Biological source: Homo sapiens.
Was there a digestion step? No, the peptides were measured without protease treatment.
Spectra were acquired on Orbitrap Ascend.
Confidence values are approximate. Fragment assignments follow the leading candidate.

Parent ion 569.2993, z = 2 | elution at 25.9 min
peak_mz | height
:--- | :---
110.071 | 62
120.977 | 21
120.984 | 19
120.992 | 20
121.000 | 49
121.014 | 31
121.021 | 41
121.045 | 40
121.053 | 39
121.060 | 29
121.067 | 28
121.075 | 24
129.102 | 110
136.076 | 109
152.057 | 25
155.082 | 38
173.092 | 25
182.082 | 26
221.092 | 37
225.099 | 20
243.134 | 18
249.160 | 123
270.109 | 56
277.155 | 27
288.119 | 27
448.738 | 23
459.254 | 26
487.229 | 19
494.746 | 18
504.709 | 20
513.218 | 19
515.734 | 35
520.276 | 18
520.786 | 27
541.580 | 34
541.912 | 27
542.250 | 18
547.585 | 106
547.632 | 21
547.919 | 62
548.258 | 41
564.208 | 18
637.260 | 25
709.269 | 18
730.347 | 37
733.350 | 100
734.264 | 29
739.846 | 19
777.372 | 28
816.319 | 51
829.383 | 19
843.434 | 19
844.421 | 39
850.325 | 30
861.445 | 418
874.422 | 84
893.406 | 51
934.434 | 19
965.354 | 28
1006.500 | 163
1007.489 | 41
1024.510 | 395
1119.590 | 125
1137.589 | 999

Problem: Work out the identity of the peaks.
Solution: {"y6": 733.350, "y7 +K": 861.445, "y8 +Y": 1024.510, "b2 +IY": 277.155, "b4 +KD": 520.276, "b8": 1006.500, "y2-17": 243.134, "y7-18": 843.434, "y7-17": 844.421, "y8-17": 1007.489, "b8-18^2": 494.746, "a2": 249.160, "precursor": 1137.589, "RDSQ internal": 487.229, "Y immonium": 136.076}

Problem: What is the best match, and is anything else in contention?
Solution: IYKDRDSQI, probability 0.99

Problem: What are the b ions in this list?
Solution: b2, b4 and b8.

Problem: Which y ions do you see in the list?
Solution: y6, y7 and y8.

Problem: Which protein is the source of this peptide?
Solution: RNA polymerase II-associated factor 1 homolog (PAF1, Q8N7H5), residues 168 to 176.